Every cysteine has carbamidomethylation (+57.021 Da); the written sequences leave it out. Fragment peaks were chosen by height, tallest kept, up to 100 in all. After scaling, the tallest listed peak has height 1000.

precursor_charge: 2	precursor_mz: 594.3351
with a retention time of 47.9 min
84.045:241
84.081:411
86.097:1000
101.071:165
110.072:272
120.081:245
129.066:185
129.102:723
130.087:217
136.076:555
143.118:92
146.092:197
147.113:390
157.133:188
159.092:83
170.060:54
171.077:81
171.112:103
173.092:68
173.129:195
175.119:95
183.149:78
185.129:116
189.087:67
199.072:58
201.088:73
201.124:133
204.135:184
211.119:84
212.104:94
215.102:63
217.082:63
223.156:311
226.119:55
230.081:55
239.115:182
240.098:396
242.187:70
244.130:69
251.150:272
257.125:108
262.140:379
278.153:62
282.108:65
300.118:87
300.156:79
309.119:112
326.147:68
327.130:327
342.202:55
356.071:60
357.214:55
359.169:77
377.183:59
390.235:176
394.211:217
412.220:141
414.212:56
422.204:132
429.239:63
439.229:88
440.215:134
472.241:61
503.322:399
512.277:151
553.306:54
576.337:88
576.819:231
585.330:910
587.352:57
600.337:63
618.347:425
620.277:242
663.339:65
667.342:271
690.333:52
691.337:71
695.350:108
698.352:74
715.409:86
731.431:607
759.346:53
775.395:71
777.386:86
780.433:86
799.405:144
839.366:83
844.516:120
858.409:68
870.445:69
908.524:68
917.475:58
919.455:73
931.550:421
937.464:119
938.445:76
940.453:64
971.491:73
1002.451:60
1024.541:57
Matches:
#1 QQSILDLKDK	high
Chemical formula: C51H90N14O18; Matched intensity: 56%; Bond coverage: 8 of 9; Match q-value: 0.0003; Organism: Segatella baroniae; Residues the ladder does not order: none
Peak identities: 147.113: y1 | 262.140: y2 | 390.235: y3 | 503.322: y4 | 618.347: y5 | 731.431: y6 | 844.516: y7 | 931.550: y8 | 257.125: b2 | 129.102: y1-H2O | 130.087: y1-NH3 | 244.130: y2-H2O | 600.337: y5-H2O | 357.214: y6-H2O 2+ | 239.115: b2-H2O | 240.098: b2-NH3 | 326.147: b3-H2O | 327.130: b3-NH3 | 439.229: b4-H2O | 440.215: b4-NH3 | 667.342: b6-H2O | 780.433: b7-H2O | 908.524: b8-H2O | 1024.541: b9-NH3 | 512.277: b9-H2O 2+ | 101.071: a1 | 585.330: p-H2O 2+ | 173.129: SI-CO internal | 201.124: SI internal | 242.187: LK internal | 342.202: ILD internal | 429.239: SILD internal | 472.241: DLKD internal | 84.045: immonium Q-NH3 | 84.081: immonium K-NH3 | 86.097: immonium L/I

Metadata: Source species: Segatella baroniae B14. Prevotella bryantii B14 was grown anaerobically with or without monensin (ethanol vehicle control) and sampled over 72 h for label-free proteomics. The design compares monensin-treated and control cultures across time points, with triplicate cultures. Sample details: strain: B14; material: cells; medium: M2-B. Proteins were proteolysed with trypsin. MS instrument: Q Exactive HF | fragmentation: HCD.